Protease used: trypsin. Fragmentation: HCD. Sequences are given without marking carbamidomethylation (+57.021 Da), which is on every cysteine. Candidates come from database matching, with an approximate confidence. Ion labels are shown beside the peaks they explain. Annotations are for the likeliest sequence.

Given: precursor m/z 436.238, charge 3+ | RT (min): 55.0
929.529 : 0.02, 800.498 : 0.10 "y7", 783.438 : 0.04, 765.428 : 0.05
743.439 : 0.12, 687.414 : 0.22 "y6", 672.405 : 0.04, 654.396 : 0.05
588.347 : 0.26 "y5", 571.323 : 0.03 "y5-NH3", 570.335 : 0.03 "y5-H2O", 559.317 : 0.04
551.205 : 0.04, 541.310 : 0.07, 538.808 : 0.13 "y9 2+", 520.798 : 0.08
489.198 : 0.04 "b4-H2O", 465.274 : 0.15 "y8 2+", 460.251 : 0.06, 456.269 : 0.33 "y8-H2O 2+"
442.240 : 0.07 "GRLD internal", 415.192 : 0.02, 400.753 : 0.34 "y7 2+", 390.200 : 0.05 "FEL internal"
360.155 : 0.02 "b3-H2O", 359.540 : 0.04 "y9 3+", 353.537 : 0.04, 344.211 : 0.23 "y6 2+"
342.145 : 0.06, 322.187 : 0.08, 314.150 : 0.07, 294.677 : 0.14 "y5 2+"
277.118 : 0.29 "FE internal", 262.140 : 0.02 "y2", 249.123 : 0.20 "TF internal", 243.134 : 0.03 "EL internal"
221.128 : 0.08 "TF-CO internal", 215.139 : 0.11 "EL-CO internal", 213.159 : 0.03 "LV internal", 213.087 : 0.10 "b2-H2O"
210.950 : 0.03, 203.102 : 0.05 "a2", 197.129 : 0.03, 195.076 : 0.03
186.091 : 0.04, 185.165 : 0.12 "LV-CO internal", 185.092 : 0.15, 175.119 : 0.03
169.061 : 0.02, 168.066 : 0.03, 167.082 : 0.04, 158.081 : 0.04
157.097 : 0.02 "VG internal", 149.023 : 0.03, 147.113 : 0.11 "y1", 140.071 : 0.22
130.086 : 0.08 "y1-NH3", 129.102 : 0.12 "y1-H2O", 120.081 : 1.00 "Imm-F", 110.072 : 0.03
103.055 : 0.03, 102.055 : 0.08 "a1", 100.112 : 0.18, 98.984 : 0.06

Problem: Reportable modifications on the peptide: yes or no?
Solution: No.

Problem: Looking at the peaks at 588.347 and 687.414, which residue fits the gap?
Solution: Gap of 99.067 observed, consistent with residue mass 99.068 for valine (V).

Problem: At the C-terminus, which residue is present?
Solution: Lysine (K).

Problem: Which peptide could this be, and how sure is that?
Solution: {"ETFELVGRLDK": "high"}